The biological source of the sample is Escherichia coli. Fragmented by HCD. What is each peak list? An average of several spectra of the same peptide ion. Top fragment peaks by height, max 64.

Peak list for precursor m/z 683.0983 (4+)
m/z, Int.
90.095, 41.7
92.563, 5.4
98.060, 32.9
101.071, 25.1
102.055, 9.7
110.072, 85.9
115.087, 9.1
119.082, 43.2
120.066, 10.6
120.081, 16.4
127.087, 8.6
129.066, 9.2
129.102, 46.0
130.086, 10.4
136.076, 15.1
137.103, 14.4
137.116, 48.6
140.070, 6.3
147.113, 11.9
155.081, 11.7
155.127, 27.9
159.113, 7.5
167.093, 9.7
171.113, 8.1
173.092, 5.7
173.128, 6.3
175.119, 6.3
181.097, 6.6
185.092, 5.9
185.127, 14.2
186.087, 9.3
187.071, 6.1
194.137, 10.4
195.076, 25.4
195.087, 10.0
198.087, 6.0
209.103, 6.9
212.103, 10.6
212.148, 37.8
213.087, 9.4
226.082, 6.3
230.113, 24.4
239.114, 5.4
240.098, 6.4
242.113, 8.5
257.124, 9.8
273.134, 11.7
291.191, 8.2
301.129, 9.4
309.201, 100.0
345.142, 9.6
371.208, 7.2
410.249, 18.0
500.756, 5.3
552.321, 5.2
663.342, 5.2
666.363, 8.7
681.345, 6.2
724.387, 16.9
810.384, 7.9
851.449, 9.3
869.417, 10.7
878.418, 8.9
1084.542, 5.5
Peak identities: 147.113 y1 +K | 230.113 b2 +TQ | 810.384 b23^3 | 129.102 y1-H2O | 130.086 y1-NH3 | 212.103 b2-H2O | 213.087 b2-NH3 | 878.418 b17-H2O^2 | 1084.542 b21-H2O^2 | 101.071 Imm-Q | 110.072 Imm-H
Ranking:
1. TQD[Methyl]ATHGNSLSHR[Methyl]VPGSIGQNQ[Methyl]TPGK (60%)
2. something unlisted (40%)